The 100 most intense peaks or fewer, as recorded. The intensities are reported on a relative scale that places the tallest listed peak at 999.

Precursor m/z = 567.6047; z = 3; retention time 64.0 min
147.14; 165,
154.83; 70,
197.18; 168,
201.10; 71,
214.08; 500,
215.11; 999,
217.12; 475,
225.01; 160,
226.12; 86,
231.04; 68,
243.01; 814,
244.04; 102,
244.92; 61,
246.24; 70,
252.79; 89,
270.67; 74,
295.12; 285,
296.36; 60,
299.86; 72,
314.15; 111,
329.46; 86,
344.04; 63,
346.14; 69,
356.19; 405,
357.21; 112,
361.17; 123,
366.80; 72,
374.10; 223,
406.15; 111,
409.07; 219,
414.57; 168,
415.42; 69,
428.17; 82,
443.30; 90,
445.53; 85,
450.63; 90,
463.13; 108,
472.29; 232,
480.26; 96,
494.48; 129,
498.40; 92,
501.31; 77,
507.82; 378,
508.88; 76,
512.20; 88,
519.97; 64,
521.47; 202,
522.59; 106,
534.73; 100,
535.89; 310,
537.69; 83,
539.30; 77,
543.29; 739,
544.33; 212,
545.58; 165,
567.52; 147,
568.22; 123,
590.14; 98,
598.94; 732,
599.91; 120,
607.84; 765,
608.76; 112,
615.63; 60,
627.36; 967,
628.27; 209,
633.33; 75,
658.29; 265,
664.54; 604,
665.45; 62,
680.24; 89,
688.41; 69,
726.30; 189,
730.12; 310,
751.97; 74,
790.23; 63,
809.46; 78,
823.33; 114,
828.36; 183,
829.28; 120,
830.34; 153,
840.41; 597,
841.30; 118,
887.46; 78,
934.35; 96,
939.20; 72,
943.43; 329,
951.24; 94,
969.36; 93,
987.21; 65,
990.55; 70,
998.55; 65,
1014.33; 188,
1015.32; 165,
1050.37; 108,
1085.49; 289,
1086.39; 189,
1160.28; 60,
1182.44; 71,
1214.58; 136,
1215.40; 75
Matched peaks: 147.14 y1, 215.11 a2, 243.01 b2, 246.24 y2, 346.14 a3, 356.19 b3-H2O, 357.21 b3-H2O isotope, 374.10 b3, 406.15 y3, 414.57 y7^2+, 428.17 b8-H2O^2+, 472.29 y8^2+, 507.82 y9^2+, 543.29 y10^2+, 598.94 y11-H2O^2+, 607.84 y11^2+, 658.29 y5, 664.54 y12^2+, 730.12 y13^2+, 828.36 y7, 829.28 y7 isotope, 943.43 y8, 1014.33 y9, 1085.49 y10, 1086.39 y10 isotope, 1214.58 y11, 1215.40 y11 isotope
Peptide: ELMLEAADGLHDC[Carbamidomethyl]VK
Assignment confidence: 0.99
Alternatives: none
Molecular formula: C71H117N19O25S2
Bonds covered: 11 of 14
Protein: 4Fe-4S binding domain protein (HMPREF0389_01130, D6GSP3)
Position in protein: 423-437
Neutral mass: 1699.792 Da
Residues whose order the peaks leave open: E1-L2, G9-L10, H11-D12

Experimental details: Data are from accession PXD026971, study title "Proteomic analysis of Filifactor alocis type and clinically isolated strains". Biological source: Filifactor alocis. Conditions of this sample: material: cells; medium: fastidious anaerobe agar; time: 3 days; extract: tryptic digest (PreOmics iST). Cleaved with trypsin. How were the spectra acquired? On Orbitrap Fusion, using HCD. Low-resolution MS/MS; allow 0.5 m/z on fragment masses.